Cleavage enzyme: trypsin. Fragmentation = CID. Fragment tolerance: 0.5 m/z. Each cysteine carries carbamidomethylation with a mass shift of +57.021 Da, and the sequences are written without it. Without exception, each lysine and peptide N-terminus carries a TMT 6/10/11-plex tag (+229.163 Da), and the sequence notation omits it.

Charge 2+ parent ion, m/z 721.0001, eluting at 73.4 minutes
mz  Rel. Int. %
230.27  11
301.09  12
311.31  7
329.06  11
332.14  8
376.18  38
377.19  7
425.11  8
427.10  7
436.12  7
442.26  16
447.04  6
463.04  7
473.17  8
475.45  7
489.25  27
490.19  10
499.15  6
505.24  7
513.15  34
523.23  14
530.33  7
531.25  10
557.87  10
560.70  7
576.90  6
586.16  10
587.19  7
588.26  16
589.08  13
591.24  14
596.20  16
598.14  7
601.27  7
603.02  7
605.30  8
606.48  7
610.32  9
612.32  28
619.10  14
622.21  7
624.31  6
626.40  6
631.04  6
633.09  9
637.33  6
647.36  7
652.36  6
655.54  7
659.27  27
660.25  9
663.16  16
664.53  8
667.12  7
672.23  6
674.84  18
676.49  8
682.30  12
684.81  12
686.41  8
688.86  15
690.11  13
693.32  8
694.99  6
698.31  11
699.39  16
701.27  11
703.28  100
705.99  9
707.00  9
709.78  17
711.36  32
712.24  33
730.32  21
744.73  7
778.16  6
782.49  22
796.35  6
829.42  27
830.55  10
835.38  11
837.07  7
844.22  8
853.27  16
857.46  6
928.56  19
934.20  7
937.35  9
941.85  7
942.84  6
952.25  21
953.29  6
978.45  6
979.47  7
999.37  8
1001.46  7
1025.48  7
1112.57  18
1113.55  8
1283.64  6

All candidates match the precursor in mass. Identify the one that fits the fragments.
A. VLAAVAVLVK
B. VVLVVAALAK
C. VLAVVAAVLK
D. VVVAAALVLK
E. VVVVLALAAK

Choose C, VLAVVAAVLK. Ion matches (b and y): 11 for A, 6 for B, 17 for C, 9 for D and 6 for E.

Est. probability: 99%
Annotation: 376.18 y1; 489.25 y2; 588.26 y3; 659.27 y4; 730.32 y5; 829.42 y6; 928.56 y7; 999.37 y8; 1112.57 y9; 329.06 b1; 442.26 b2; 513.15 b3; 612.32 b4; 711.36 b5; 782.49 b6; 853.27 b7; 693.32 b5-H2O; 835.38 b7-H2O; 301.09 a1; 712.24 precursor-H2O^2; 377.19 y1 M+1; 490.19 y2 M+1; 660.25 y4 M+1; 830.55 y6 M+1; 1113.55 y9 M+1